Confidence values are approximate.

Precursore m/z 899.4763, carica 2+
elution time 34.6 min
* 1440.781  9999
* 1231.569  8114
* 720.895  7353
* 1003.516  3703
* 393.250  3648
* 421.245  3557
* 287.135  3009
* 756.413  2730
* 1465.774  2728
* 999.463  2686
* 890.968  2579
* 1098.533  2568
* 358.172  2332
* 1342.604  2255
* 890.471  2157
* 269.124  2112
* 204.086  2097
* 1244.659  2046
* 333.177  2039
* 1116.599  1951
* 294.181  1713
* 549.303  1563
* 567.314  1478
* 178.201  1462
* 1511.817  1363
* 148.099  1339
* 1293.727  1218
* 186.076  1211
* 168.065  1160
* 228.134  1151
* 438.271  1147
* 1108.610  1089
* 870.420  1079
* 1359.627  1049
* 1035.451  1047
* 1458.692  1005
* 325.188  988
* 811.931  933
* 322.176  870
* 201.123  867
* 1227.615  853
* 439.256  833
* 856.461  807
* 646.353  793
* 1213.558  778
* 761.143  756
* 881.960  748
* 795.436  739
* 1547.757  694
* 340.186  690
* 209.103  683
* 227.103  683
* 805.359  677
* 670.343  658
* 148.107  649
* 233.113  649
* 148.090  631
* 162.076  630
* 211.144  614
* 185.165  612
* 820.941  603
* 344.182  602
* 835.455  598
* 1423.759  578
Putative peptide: GTQAPVQLGSLRAADGKE
Chance of being right: 90%
Lower-ranked matches: -
Modified residues: none
Molecular formula: C75H128N24O27
Calculated monoisotopic mass: 1796.9381 Da
Precursor mass error: -0.0 ppm
Explained intensity: 48%
Ions assigned: int. SL 201.123; int. VQ 228.134; b3-H2O 269.124; b3 287.135; int. PVQ 325.188; y3 333.177; b4 358.172; int. PVQL 438.271; y14^2+ 720.895; y15^2+ 756.413; b8 795.436; y16-NH3^2+ 811.931; prec-H2O^2+ 890.471; prec-NH3^2+ 890.968; y10 1003.516; y11 1116.599; y12 1244.659; y14-NH3 1423.759; y14 1440.781; b15 1465.774; y15 1511.817

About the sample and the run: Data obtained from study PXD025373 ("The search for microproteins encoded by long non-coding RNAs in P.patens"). Biological source: Physcomitrium patens. Sample details: material: gametophore; extract: endogenous peptides. The peptides under study were measured in the absence of a protease digestion step. The mass spectrometer used was Q Exactive HF, with HCD as the fragmentation method.